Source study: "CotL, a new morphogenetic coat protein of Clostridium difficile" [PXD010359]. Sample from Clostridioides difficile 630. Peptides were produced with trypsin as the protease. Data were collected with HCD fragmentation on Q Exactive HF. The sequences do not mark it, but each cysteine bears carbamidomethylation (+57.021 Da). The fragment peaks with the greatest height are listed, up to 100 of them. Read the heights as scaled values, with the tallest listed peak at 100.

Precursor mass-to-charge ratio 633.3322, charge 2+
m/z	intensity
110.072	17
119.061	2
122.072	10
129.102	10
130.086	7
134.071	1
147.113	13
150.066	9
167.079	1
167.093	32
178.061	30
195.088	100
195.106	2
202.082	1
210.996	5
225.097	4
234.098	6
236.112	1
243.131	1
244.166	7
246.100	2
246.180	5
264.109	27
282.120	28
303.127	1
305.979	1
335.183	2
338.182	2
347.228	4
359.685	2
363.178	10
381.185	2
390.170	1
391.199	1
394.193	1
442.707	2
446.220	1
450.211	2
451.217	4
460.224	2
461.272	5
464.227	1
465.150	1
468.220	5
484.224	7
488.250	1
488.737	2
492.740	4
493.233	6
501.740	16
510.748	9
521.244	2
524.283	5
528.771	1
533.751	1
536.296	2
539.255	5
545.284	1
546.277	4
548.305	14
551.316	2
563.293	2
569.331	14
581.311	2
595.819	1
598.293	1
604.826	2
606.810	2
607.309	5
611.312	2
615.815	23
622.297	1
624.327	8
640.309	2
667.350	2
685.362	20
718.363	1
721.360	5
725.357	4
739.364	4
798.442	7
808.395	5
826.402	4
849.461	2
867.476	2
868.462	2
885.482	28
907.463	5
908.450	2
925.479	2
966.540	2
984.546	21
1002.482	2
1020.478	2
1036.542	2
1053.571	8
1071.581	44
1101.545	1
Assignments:
147.113  y1 +K
246.180  y2 +V
347.228  y3 +T
461.272  y4 +N
548.305  y5 +S
685.362  y6 +H
798.442  y7 +I
885.482  y8 +S
984.546  y9 +V
1071.581  y10 +S
536.296  y10++
604.826  y11++ +H
195.088  b2 +GH
282.120  b3 +S
381.185  b4 +V
468.220  b5 +S
581.311  b6 +I
718.363  b7 +H
359.685  b7++
460.224  b9++ +SN
1020.478  b10 +T
510.748  b10++
129.102  y1-H2O
130.086  y1-NH3
667.350  y6-H2O
867.476  y8-H2O
868.462  y8-NH3
966.540  y9-H2O
1053.571  y10-H2O
595.819  y11-H2O++
264.109  b3-H2O
363.178  b4-H2O
450.211  b5-H2O
563.293  b6-H2O
394.193  b8-H2O++
451.217  b9-H2O++
1002.482  b10-H2O
501.740  b10-H2O++
1101.545  b11-H2O
167.093  a2
624.327  precursor-H2O++
202.082  internal-SN
225.097  internal-HS
303.127  internal-SNT
338.182  internal-SIH
110.072  immonium H
Best match: GHSVSIHSNTVK (confident, 99%)
Calculated monoisotopic mass: 1264.6524 Da; Error: -2.0 ppm; Organism: Clostridioides difficile; Observed mass: 1264.650 Da; Stretches of unproven order: none